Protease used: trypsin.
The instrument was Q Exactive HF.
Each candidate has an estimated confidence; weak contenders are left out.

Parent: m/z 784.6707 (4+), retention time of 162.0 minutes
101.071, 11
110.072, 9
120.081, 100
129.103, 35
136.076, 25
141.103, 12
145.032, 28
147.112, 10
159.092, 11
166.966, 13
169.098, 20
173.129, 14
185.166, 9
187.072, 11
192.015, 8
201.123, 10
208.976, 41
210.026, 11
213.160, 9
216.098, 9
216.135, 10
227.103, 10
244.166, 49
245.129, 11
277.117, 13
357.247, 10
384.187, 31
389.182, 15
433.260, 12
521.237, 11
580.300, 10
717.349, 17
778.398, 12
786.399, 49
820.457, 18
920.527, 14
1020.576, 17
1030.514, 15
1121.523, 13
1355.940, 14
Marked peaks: 147.112: y1 +K, 244.166: y2 +P, 357.247: y3 +L, 820.457: y7, 1020.576: y9 +TV, 216.135: b2 +SK, 786.399: b8, 1030.514: b10 +PF, 129.103: y1-H2O, 580.300: b11-H2O++, 384.187: internal PASQ, 521.237: internal PFFE, 101.071: imm(Q), 120.081: imm(F)
Assignment: SKPEASSVPFFEITVPASQLTVSQFTLPK, probability 90%
PTMs: none | Chemical formula: C145H227N33O44 | Calculated mass: 3134.6540 Da | Explained intensity: 50% | Cleavages seen: 8 of 28 | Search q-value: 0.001 | Measured neutral mass: 3134.654 Da | Termini: one end was not made by the enzyme